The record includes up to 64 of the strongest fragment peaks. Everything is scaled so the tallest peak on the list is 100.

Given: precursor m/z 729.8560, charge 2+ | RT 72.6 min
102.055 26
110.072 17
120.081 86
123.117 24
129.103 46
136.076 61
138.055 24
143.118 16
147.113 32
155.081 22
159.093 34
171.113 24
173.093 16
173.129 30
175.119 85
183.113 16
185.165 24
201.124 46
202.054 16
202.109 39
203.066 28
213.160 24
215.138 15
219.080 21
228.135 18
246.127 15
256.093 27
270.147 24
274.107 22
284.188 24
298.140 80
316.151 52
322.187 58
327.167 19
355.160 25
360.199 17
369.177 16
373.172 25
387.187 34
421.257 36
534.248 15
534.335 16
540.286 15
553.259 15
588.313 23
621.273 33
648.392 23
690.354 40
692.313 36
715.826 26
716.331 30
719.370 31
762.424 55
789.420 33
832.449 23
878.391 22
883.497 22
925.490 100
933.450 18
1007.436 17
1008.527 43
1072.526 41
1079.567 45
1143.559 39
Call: DSLAM[Oxidation]YNNLVFR, probability 0.99
Modifications: oxidation on M5
Chemical formula: C64H99N17O20S
Theoretical neutral mass: 1457.6973 Da
Mass error: +0.1 ppm
Intensity explained: 43%
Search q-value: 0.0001
Species: Ectocarpus siliculosus
Measured neutral mass: 1457.697 Da
Fragment ions: 925.490 y_7, 120.081 immonium F, 175.119 y_1, 298.140 b_3-H2O, 136.076 immonium Y, 322.187 y_2, 762.424 y_6, 316.151 b_3, 1079.567 y_9-CH4SO, 1008.527 y_8-CH4SO, 1072.526 y_8, 1143.559 y_9, 421.257 y_3, 387.187 b_4, 203.066 b_2, 534.335 y_4, 369.177 b_4-H2O
Probably co-isolated: GDTVIVVAPGPTAEWASC[Carbamidomethyl]AQR (3+), giving 373.172 b_4, 534.248 y_4, 621.273 y_5, 692.313 y_6, 878.391 y_7, 1007.436 y_8

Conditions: This one is from Ectocarpus siliculosus. Sample conditions: strain: Ec32; material: histones from isolated nuclei; extract: acid-extracted histones, SDS-PAGE gel band, protease digest. Digestion of the proteins employed trypsin. Tandem mass spectra were obtained on Q Exactive HF-X by means of HCD fragmentation.